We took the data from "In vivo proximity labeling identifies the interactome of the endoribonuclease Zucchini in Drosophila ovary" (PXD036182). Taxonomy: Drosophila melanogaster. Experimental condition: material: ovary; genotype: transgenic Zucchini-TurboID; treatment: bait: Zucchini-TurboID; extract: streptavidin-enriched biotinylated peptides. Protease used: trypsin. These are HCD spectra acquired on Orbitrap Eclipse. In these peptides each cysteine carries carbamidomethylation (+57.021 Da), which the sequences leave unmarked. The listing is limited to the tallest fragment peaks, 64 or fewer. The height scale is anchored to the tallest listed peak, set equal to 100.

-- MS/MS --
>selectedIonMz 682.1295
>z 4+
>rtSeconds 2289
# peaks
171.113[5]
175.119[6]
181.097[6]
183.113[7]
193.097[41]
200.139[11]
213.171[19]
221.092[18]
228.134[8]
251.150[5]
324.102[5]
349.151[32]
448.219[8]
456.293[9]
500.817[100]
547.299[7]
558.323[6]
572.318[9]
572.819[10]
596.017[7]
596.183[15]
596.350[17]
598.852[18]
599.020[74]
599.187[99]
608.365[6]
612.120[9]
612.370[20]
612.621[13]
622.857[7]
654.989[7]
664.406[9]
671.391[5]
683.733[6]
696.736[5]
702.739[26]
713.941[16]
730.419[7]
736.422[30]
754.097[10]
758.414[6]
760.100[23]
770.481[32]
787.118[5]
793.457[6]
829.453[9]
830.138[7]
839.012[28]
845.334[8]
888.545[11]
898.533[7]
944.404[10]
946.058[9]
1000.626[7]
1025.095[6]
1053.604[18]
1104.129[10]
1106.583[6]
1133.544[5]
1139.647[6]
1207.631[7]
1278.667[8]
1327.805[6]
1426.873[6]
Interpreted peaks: 1000.63 is y10, 500.82 is y10^2, 1327.81 is y13 +LVD, 664.41 is y13^2, 1426.87 is y14 +V, 713.94 is y14^2, 770.48 is y15^2 +L, 839.01 is y16^2 +H, 888.55 is y17^2 +V, 946.06 is y18^2 +D, 1025.10 is y20^2 +GT, 683.73 is y20^3, 1053.60 is y21^2 +G, 702.74 is y21^3, 1104.13 is y22^2 +T, 736.42 is y22^3, 1139.65 is y23^2 +A, 760.10 is y23^3, 221.09 is b2 +GY, 349.15 is b3 +Q, 448.22 is b4 +V, 200.14 is y2-H2O, 193.10 is a2, 171.11 is VA internal, 228.13 is QV internal, 251.15 is HL internal
Rank 1: GYQVATGGTDVHLVLVDVRKAGLTGAK
Confidence: confident
Competing matches: n/a
Calculated monoisotopic mass: 2724.4923 Da; Mass error: -1.2 ppm; Intensity explained: 50%; Bond coverage: 13 of 26; Protein match: Serine hydroxymethyltransferase (Shmt, Q9W457); Position in protein: 400-426